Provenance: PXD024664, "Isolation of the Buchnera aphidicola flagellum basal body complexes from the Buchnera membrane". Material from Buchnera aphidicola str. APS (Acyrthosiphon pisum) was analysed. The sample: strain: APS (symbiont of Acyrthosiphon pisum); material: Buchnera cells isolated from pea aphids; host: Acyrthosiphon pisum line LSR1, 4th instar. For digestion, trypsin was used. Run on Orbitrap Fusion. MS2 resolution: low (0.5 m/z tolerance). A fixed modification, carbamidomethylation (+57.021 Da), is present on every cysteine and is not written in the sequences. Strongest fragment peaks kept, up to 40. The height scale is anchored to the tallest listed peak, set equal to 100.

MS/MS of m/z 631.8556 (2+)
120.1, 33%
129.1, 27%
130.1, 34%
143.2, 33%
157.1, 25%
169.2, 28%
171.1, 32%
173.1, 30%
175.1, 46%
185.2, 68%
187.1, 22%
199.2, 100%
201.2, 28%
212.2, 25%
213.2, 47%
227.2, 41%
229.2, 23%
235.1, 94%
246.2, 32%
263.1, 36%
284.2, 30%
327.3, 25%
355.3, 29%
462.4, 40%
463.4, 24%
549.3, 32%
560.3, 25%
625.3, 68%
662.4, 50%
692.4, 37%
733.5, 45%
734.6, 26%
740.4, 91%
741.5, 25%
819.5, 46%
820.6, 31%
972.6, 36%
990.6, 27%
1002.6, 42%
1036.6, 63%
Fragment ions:
* 246.2 = y2 +VK
* 692.4 = y6
* 1036.6 = y10
* 227.2 = b2 +II
* 284.2 = b3 +G
* 129.1 = y1-H2O
* 229.2 = y2-NH3
* 199.2 = a2
Ranking:
#1 IIGSSIAIDM(+15.99)VK - 90%
Calculated mass: 1261.6952 Da
Precursor error: +1.2 ppm
Share of listed intensity explained: 22%
Cleavages seen: 4 of 11
Protein match: 5,10-methylenetetrahydrofolate reductase (metF, P57154)
Neutral mass: 1261.697 Da
Residues the ladder does not order: S4-I6, A7-M10, V11-K12